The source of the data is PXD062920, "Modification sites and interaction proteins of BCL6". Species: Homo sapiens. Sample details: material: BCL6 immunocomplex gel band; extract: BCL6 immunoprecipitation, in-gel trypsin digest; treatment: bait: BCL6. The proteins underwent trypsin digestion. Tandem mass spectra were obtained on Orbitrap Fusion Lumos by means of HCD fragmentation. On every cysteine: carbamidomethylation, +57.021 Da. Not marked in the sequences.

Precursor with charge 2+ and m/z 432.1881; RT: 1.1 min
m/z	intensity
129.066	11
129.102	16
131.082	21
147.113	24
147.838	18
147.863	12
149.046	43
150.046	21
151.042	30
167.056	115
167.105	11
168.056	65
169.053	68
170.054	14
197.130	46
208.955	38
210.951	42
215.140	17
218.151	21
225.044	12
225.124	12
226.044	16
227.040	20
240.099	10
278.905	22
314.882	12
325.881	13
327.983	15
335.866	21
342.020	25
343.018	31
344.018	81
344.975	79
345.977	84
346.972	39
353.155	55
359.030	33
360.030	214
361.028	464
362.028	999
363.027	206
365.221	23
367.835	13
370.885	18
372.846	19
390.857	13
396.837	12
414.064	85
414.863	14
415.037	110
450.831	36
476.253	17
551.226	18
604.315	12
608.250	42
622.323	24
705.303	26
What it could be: {"SAPGCESR": 0.90}
Bonds covered: 3 of 7; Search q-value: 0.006; Observed mass: 862.362 Da; Order taken from the database: S1-A2, C5-R8
Assigned peaks:
a_2 131.082
y_6^2 353.155
y_4 551.226
y_5 608.250
y_6 705.303